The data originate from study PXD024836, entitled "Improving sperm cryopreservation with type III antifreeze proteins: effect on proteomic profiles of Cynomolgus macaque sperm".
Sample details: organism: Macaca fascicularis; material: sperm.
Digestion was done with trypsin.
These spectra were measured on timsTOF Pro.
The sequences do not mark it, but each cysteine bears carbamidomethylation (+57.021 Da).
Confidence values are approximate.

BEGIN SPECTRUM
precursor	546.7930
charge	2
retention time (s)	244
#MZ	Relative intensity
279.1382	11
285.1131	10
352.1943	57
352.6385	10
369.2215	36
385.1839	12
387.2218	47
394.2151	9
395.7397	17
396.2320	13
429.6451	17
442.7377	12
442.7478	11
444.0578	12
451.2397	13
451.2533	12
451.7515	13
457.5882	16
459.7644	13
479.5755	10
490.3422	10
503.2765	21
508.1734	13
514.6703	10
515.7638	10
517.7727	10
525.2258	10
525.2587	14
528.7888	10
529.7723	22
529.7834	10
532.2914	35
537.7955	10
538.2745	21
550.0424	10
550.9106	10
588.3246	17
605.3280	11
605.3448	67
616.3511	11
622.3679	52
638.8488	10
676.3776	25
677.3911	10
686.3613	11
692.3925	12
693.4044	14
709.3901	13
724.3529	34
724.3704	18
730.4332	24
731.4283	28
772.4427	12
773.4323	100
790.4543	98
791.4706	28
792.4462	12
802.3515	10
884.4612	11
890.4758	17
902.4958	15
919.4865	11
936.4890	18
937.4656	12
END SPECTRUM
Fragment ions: 369.2215 y(3) +PPR, 622.3679 y(5) +PR, 693.4044 y(6) +A, 790.4543 y(7) +P, 395.7397 y(7)++, 459.7644 y(8)++ +Q, 503.2765 y(9)++ +S, 724.3704 b(7), 352.1943 y(3)-NH3, 605.3448 y(5)-NH3, 676.3776 y(6)-NH3, 773.4323 y(7)-NH3, 387.2218 y(7)-NH3++, 451.2533 y(8)-NH3++, 285.1131 b(3)-H2O, 537.7955 p-H2O++, 538.2745 p-NH3++, 616.3511 internal PAPRPP, 451.7515 y(8)-NH3++ iso1
Rank 1: SSQPAPRPPR
Assignment confidence: 0.99
Modifications: none | Chemical formula: C46H77N17O14 | Calculated monoisotopic mass: 1091.5836 Da | Precursor mass error: -11.1 ppm | Share of listed intensity explained: 50% | Cleavages seen: 6 of 9 | Precursor neutral mass: 1091.571 Da | Order not fixed by the main ion series: P6-R7, P8-R10